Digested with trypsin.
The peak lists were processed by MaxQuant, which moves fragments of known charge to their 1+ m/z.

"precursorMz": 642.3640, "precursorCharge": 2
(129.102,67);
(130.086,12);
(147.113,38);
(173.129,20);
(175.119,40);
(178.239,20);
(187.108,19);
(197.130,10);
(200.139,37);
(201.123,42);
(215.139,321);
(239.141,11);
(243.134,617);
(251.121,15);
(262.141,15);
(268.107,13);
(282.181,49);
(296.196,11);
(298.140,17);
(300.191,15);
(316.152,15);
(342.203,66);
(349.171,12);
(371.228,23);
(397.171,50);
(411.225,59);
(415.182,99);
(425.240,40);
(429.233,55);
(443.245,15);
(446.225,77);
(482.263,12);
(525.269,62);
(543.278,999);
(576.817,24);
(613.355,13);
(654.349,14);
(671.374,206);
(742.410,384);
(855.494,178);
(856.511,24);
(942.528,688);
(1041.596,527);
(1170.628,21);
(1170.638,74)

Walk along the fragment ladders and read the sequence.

Precursor neutral mass is 1282.713 Da (m/z 642.3640, charge state 2+).

The y series goes from the C-terminus, and its starting value is water plus a proton (19.018):
y1 147.113: +128.095 = K
y2 262.141: +115.028 = D
y3 349.171: +87.030 = S
y4 446.225: +97.054 = P
y5 543.278: +97.053 = P
y6 671.374: +128.096 = K
y7 742.410: +71.036 = A
y8 855.494: +113.084 = L/I
y9 942.528: +87.034 = S
y10 1041.596: +99.068 = V
y11 1170.638: +129.042 = E
From the last y ion up to MH+: 113.08 = L/I

b-ion series, N-terminus onward, starting at 1.007 (a proton):
b2 243.134: +242.127 = a gap that fits E + L/I, or K + N (order open)
b3 342.203: +99.069 = V
b4 429.233: +87.030 = S
b6 613.355: +184.122 = a gap that fits A + L/I (order open)

The spectrum matches LEVSLAKPPSDK, whose calculated mass is 1282.713 Da. The mass differences alone cannot distinguish L from I.

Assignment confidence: confident, 99%
Assignments:
543.278 → y5
942.528 → y9
243.134 → b2
1041.596 → y10
742.410 → y7
215.139 → a2
671.374 → y6
855.494 → y8
446.225 → y4
1170.638 → y11
129.102 → y1-H2O
342.203 → b3
525.269 → y5-H2O
411.225 → b4-H2O
429.233 → b4
397.171 → PPSD internal
282.181 → VSL-H2O internal
201.123 → SL internal
147.113 → y1
200.139 → AK internal
576.817 → y11-H2O²⁺
371.228 → b7²⁺
173.129 → SL-CO internal
187.108 → VS internal
298.140 → EVS-H2O internal
300.191 → VSL internal
262.141 → y2
316.152 → EVS internal
654.349 → y6-NH3
613.355 → b6
349.171 → y3
130.086 → y1-NH3